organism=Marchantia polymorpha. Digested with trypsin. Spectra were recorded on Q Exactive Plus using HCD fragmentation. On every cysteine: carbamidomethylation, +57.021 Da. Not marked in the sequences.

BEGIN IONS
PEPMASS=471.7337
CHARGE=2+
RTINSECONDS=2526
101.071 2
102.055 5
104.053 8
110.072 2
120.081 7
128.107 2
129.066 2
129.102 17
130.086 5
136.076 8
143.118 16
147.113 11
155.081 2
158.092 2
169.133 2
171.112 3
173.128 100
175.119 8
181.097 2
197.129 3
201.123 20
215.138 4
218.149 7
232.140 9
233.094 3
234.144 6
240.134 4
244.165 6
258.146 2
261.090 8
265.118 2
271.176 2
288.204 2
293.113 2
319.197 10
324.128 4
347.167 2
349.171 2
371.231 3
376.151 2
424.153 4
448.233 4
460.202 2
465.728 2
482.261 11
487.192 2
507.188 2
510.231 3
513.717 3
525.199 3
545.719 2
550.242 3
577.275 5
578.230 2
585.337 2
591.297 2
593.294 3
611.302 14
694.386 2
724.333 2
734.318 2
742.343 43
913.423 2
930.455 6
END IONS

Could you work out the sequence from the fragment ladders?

Charge 2+ and m/z 471.7337 put the neutral mass of the precursor at 941.453 Da.

The y ions, taken from the C-terminus, build up from water plus a proton (19.018):
y1 147.113: +128.095 = K
y2 218.149: +71.036 = A
y3 319.197: +101.048 = T
y4 482.261: +163.064 = Y
y5 611.302: +129.041 = E
y6 742.343: +131.041 = M
From the last y ion to the whole peptide (MH+): 200.12 = a gap consistent with L/I + S, or T + V

Sequence with mass gaps: (200.12 Da)MEYTAK.

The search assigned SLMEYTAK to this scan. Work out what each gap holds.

200.12 = SL (calculated 200.116)
The whole peptide comes to 941.453 Da, against 941.453 measured.

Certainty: 99%
Assignments: 102.055 = imm E | 104.053 = imm M | 129.102 = y1-H2O | 130.086 = y1-NH3 | 136.076 = imm Y | 147.113 = y1 | 173.128 = a2 | 201.123 = b2 | 218.149 = y2 | 233.094 = ME-CO internal | 261.090 = ME internal | 265.118 = YT internal | 293.113 = EY internal | 319.197 = y3 | 424.153 = MEY internal | 482.261 = y4 | 525.199 = MEYT internal | 593.294 = y5-H2O | 611.302 = y5 | 724.333 = y6-H2O | 742.343 = y6